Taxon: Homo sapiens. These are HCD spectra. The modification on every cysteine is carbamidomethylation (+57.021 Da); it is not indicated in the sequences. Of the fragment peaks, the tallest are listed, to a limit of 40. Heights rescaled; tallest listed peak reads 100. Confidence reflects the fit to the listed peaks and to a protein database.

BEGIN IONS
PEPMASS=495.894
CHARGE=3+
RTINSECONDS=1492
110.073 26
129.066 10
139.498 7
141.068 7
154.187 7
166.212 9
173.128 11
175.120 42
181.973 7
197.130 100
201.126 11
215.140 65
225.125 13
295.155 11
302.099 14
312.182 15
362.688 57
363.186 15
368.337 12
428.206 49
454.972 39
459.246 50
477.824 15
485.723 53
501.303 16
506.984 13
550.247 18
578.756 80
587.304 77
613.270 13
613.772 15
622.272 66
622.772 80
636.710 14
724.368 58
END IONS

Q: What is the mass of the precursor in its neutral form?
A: 1484.660 Da, i.e. (m/z − 1.00728) × 3.

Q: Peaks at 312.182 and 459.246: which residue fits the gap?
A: The observed gap, 147.064, agrees with the residue mass of phenylalanine (F), 147.068.

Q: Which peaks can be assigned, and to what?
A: 175.120 y1 | 312.182 y2 | 459.246 y3 | 587.304 y4 | 724.368 y5 | 362.688 y5 2+ | 428.206 y6 2+ | 485.723 y7 2+ | 550.247 y8 2+ | 578.756 y9 2+ | 622.272 y10 2+ | 295.155 y2-NH3 | 613.270 y10-H2O 2+ | 225.125 b2-H2O | 215.140 a2 | 173.128 internal LS-CO | 201.126 internal LS | 302.099 internal GED | 110.073 imm. H | 613.772 y10-H2O 2+ 13C | 622.772 y10 2+ 13C

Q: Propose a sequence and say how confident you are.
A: ELSGEDMHQFHR (0.99)

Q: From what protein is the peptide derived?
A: Translin-associated protein X (TSNAX, Q99598), residues 107 to 118.

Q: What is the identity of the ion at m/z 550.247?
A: The peak at m/z 550.247 belongs to y8 2+, i.e. the last 8 residues (EDMHQFHR), charge 2+.

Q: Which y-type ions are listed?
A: y1, y2, y3, y4, y5, y6, y7, y8, y9 and y10.